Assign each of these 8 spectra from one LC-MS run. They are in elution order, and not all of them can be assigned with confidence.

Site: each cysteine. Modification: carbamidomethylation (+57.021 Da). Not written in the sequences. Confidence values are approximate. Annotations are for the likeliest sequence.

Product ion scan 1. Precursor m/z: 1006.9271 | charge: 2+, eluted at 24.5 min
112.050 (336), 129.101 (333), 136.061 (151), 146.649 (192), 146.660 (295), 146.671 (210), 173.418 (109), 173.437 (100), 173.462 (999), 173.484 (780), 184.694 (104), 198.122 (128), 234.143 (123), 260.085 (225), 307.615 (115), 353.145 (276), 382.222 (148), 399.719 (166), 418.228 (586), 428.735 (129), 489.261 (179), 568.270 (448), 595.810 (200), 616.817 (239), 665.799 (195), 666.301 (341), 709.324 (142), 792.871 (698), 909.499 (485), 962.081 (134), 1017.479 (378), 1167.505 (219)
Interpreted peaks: 234.143: y2+; 418.228: y4+; 489.261: y5+; 1017.479: y11+; 616.817: y13++; 260.085: b3+; 129.101: y1-H2O+; 665.799: y14-NH3++; 792.871: y17-H3PO4++
Leading candidate: SDGAPAS(+79.97)DSKPGSSEAAPSSK
Probability: 50%
Competing matches: SDGAPASDS(+79.97)KPGSSEAAPSSK (confidence 35%)
Positional isomers that this scan does not fully resolve.

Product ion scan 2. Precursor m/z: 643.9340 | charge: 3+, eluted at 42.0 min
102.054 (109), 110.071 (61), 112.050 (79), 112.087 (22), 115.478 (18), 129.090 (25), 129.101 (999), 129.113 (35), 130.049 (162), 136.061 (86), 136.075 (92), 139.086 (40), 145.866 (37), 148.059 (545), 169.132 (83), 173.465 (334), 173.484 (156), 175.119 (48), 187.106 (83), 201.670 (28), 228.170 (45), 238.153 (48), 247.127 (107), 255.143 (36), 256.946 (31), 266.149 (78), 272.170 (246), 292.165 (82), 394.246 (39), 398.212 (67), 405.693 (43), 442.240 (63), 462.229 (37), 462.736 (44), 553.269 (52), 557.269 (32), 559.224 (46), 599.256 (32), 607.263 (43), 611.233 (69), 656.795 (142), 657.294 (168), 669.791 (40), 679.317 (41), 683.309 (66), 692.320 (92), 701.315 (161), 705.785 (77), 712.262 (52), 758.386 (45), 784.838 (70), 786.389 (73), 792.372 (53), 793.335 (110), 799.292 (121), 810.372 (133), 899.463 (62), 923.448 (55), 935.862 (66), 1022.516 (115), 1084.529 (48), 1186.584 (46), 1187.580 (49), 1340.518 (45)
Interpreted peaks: 148.059: y1+; 247.127: y2+; 228.170: b2+; 786.389: b7+; 899.463: b8+; 705.785: b12++; 130.049: y1-H2O+; 656.795: b12-H3PO4++; 692.320: b13-H3PO4++; 793.335: b15-H3PO4++; 758.386: a7+; 102.054: immonium E; 110.071: immonium H; 136.075: immonium Y; 657.294: b12-H3PO4++ 13C
Leading candidate: VKGSNYHLS(+79.97)DNDASDVE
Probability: 90%

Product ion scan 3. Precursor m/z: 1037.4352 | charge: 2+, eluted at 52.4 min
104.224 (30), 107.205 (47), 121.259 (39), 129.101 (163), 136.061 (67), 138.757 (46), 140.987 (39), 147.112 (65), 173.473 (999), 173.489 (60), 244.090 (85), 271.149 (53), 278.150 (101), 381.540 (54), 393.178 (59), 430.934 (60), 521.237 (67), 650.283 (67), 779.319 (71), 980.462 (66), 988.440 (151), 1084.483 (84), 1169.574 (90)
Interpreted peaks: 147.112: y1+; 278.150: y2+; 521.237: y4+; 650.283: y5+; 779.319: y6+; 271.149: b2+; 129.101: y1-H2O+; 1084.483: b10-H3PO4+; 988.440: p-H3PO4++
Leading candidate: NRDVEMGNS(+79.97)VIEENEMK
Probability: 90%

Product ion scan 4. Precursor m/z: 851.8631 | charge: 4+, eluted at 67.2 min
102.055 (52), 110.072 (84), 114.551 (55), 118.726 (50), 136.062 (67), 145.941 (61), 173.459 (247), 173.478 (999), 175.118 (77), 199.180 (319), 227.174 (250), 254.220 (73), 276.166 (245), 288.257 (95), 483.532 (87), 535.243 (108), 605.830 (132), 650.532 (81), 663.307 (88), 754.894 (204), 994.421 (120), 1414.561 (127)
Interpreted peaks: 175.118: y1+; 276.166: y2+; 535.243: y5+; 663.307: y6+; 1414.561: y13+; 227.174: b2+; 199.180: a2+; 102.055: immonium E; 110.072: immonium H
Leading candidate: LLTPDEIKQS(+79.97)PDEFCHSDFEDASQGSDTR
Probability: 40%
Competing matches: LLT(+79.97)PDEIKQSPDEFCHSDFEDASQGSDTR (confidence 15%)
Positional isomers that this scan does not fully resolve.

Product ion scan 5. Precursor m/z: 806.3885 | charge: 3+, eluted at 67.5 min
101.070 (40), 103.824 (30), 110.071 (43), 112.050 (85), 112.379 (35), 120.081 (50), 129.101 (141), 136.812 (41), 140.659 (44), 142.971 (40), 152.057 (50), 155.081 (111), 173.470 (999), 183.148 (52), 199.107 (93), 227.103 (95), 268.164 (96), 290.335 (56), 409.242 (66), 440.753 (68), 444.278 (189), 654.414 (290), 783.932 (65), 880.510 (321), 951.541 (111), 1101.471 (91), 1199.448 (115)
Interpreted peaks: 444.278: y4+; 654.414: y6+; 880.510: y8+; 440.753: y8++; 951.541: y9+; 1199.448: b11+; 129.101: y1-H2O+; 1101.471: b11-H3PO4+; 268.164: PGL internal; 409.242: PLPT internal
Leading candidate: KGS(+79.97)SEESLGEDPGLAPEPLPTVK
Probability: 20%
Competing matches: KGSSEES(+79.97)LGEDPGLAPEPLPTVK (confidence 20%); KGSS(+79.97)EESLGEDPGLAPEPLPTVK (confidence 20%)
Positional isomers that this scan does not fully resolve.

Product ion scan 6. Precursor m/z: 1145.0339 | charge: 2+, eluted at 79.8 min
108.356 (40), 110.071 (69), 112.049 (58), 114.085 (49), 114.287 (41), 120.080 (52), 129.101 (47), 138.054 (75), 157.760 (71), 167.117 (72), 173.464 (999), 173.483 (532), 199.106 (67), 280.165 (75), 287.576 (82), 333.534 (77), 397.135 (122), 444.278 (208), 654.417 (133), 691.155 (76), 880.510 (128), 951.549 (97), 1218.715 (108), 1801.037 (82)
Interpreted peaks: 444.278: y4+; 654.417: y6+; 880.510: y8+; 951.549: y9+; 1218.715: y12+; 129.101: y1-H2O+
Leading candidate: GSSEES(+79.97)LGEDPGLAPEPLPTVK
Probability: 30%
Competing matches: GSS(+79.97)EESLGEDPGLAPEPLPTVK (confidence 15%); GS(+79.97)SEESLGEDPGLAPEPLPTVK (confidence 15%)
Positional isomers that this scan does not fully resolve.

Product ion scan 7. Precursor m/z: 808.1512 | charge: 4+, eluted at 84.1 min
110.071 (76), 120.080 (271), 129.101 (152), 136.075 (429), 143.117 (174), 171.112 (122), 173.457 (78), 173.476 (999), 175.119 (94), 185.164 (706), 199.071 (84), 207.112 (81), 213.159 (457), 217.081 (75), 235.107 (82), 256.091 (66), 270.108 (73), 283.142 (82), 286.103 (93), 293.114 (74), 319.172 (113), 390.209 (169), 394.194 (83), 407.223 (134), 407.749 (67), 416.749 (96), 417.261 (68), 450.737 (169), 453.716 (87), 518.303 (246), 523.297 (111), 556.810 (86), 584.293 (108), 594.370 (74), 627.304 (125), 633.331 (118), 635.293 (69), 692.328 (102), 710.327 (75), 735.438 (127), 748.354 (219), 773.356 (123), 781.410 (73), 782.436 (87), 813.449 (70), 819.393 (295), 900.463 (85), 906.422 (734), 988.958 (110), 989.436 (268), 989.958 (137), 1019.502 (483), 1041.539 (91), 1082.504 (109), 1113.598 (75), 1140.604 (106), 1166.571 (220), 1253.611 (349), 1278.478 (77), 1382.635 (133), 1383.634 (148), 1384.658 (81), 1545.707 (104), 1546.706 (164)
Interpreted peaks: 175.119: y1+; 319.172: y3+; 390.209: y4+; 518.303: y5+; 633.331: y6+; 748.354: y7+; 819.393: y8+; 906.422: y9+; 453.716: y9++; 1019.502: y10+; 1166.571: y11+; 1253.611: y12+; 627.304: y12++; 1382.635: y13+; 1545.707: y14+; 773.356: y14++; 988.958: y19++; 213.159: b2+; 1140.604: b10+; 735.438: b7-H3PO4+; 416.749: b8-H3PO4++; 1113.598: b21-H3PO4++; 185.164: a2+; 143.117: IG-CO internal; 171.112: IG internal; 199.071: SE-H2O internal; 207.112: AY-CO internal; 217.081: SE internal; 235.107: AY internal; 293.114: YE internal; 120.080: immonium F; 136.075: immonium Y; 1383.634: y13+ 13C; 1546.706: y14+ 13C
Leading candidate: VLSPLRS(+79.97)PPLIGSESAYESFLSADDKASGR
Probability: 60%
Competing matches: VLS(+79.97)PLRSPPLIGSESAYESFLSADDKASGR (confidence 35%)
Positional isomers that this scan does not fully resolve.

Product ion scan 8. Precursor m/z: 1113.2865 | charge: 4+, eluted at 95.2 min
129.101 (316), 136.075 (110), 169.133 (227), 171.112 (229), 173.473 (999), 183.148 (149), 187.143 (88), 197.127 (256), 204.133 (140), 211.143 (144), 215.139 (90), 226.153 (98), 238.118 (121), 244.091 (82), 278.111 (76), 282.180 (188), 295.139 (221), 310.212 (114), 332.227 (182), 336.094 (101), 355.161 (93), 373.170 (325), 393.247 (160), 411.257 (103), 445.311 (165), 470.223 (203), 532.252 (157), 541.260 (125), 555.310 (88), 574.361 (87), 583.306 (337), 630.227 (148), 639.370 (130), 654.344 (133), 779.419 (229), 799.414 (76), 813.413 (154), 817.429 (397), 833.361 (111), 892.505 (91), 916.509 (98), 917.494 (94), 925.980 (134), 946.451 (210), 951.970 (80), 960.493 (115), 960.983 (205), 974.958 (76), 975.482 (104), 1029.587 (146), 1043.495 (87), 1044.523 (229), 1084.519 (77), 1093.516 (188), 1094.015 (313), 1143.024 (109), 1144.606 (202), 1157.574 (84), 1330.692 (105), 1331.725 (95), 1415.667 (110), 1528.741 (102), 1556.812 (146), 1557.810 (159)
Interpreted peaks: 204.133: y2+; 332.227: y3+; 445.311: y4+; 574.361: y5+; 817.429: y7+; 916.509: y8+; 1029.587: y9+; 1144.606: y10+; 1556.812: y14+; 974.958: y17++; 171.112: b2+; 373.170: b4+; 470.223: b5+; 583.306: b6+; 654.344: b7+; 946.451: b9+; 1043.495: b10+; 1415.667: b13+; 1528.741: b14+; 813.413: b15++; 129.101: y1-H2O+; 925.980: y17-H3PO4++; 1093.516: y20-H3PO4++; 355.161: b4-H2O+; 960.983: b18-H2O++; 555.310: a6+; 169.133: PV-CO internal; 183.148: PL-CO internal; 187.143: IT-CO internal; 197.127: PV internal; 211.143: PL internal; 215.139: IT internal; 226.153: PK internal; 244.091: NE internal; 282.180: PLA internal; 310.212: LPV internal; 336.094: PAS(+79.97) internal; 411.257: PVIT internal; 639.370: PVITID internal; 136.075: immonium Y; 1094.015: y20-H3PO4++ 13C; 1557.810: y14+ 13C
Leading candidate: IGSDPLAYEPKEDLPVITIDPAS(+79.97)PQS(+79.97)PESVDLVNEELKGK
Probability: 95%

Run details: This sample is of Homo sapiens origin. Phosphoproteome map of neuroanatomical regions of the human brain, comparing left and right hemispheres and regions. Tissue from each region and hemisphere was phospho-enriched and analysed by label-free LC-MS/MS. The sample: material: brain, frontal cortex; hemisphere: left; extract: TiO2 phosphopeptide enrichment. Protease for the digest: trypsin. Setup: Orbitrap Fusion, HCD.